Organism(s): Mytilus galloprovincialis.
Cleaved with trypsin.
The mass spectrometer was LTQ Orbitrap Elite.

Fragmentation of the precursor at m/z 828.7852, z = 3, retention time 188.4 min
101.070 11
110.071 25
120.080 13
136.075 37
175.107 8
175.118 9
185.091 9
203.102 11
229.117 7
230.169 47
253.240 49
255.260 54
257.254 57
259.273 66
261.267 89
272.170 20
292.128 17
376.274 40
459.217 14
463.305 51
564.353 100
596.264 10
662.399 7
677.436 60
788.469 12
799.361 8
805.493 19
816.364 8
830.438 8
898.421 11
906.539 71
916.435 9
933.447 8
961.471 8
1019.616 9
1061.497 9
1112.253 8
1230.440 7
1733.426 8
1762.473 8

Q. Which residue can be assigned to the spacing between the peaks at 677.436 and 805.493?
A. The spacing comes out at 128.057. That corresponds to glutamine (Q), residue mass 128.059.

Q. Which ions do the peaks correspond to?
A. y1 +K(+229.16) 376.274 | y2 +S 463.305 | y3 +T 564.353 | y4 +L 677.436 | y5 +Q 805.493 | y6 +T 906.539 | y7 +I 1019.616 | b2 +TT 203.102 | b9 933.447 | b10 +Q 1061.497 | y5-NH3 788.469 | b2-H2O 185.091 | b8-H2O 816.364 | a2 175.107 | internal LD 229.117 | internal QY 292.128 | imm(Q) 101.070 | imm(Y) 136.075 | tag ion 230.169

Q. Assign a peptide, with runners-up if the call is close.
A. TTLDNSTTVQYAGLITQLTSK(+229.16)
Match probability: 99%

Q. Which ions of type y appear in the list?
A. y1, y2, y3, y4, y5, y6 and y7.

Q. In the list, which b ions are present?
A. b2, b9 and b10.

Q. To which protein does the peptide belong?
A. Dynein light chain roadblock (MGAL_10B074721, A0A8B6BRC4), residues 32 to 52.

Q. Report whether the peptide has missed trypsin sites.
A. No, none.